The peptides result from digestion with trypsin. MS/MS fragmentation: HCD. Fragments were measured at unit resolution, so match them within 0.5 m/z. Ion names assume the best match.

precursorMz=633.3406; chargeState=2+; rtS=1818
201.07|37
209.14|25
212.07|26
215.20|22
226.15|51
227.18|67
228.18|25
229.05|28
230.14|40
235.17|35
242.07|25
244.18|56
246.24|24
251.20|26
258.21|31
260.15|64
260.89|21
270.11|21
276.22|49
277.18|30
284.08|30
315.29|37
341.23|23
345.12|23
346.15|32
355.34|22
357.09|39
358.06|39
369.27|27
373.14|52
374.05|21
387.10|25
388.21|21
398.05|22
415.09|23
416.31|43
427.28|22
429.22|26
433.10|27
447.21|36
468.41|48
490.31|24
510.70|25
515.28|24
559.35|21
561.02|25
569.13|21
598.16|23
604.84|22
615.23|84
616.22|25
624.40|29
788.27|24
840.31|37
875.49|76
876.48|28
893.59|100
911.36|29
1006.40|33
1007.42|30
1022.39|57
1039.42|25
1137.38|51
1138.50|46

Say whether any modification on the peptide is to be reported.
No, none to report.

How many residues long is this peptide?
The peptide is 11 residues long.

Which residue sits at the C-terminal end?
Lysine [K].

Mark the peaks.
226.15 b2-H2O
242.07 y2-H2O
244.18 b2
260.15 y2
355.34 y3-H2O
373.14 y3
447.21 b8++
559.35 y5
624.40 p-H2O++
788.27 y7
875.49 y8
876.48 y8 isotope
1006.40 b9
1022.39 y9
1137.38 y10
1138.50 y10 isotope

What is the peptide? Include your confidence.
1. KDFSTQADILK	confident

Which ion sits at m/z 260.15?
Identity of m/z 260.15: y2 - the last 2 residues (LK), charge 1+.

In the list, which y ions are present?
y2, y3, y5, y7, y8, y9 and y10.